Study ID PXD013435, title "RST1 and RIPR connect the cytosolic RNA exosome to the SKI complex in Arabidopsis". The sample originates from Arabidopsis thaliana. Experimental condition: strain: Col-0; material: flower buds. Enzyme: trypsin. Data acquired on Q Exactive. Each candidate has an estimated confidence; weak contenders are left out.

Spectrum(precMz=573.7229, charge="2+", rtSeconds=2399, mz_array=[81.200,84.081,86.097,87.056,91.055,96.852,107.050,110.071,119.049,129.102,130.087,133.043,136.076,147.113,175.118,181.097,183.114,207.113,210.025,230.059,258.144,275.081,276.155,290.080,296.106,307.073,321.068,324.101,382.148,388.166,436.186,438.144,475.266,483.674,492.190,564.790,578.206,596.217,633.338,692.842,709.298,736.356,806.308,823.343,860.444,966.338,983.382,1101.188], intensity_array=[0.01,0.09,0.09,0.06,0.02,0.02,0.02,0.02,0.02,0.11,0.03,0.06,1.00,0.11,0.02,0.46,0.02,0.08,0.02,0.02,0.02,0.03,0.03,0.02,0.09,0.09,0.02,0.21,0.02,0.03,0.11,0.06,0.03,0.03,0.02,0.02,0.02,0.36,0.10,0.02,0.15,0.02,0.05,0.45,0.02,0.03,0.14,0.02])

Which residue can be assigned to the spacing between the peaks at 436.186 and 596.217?
The gap is 160.031, which matches cysteine (C) with carbamidomethylation, residue mass 160.031.

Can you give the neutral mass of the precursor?
1145.431 Da, where the mass equals 2 times (m/z − 1.00728).

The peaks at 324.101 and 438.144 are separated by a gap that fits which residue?
A gap of 114.043 fits asparagine (N), residue mass 114.043.

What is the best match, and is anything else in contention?
YC[Carbamidomethyl]NIC[Carbamidomethyl]C[Carbamidomethyl]EK
ID confidence: 99%

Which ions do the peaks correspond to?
{"84.081": "immonium K-NH3", "86.097": "immonium L/I", "87.056": "immonium N", "129.102": "y1-H2O", "130.087": "y1-NH3", "133.043": "immonium C(cam)", "136.076": "immonium Y", "147.113": "y1", "258.144": "y2-H2O", "275.081": "internal C[Carbamidomethyl]N", "276.155": "y2", "290.080": "internal C[Carbamidomethyl]E", "296.106": "a2", "321.068": "internal C[Carbamidomethyl]C[Carbamidomethyl]", "324.101": "b2", "388.166": "internal C[Carbamidomethyl]NI", "436.186": "y3", "438.144": "b3", "483.674": "y7-NH3^2", "492.190": "y7^2", "578.206": "y4-H2O", "596.217": "y4", "709.298": "y5", "823.343": "y6", "983.382": "y7"}

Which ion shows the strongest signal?
That's immonium Y at m/z 136.076, in other words the immonium ion of tyrosine.

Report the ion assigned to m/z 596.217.
m/z 596.217: y4, the last 4 residues (CCEK), charge 1+.

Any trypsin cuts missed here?
Missed sites: 0.

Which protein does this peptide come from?
Gibberellin-regulated protein 10 (GASA10, Q8LFM2), residues 50 to 57.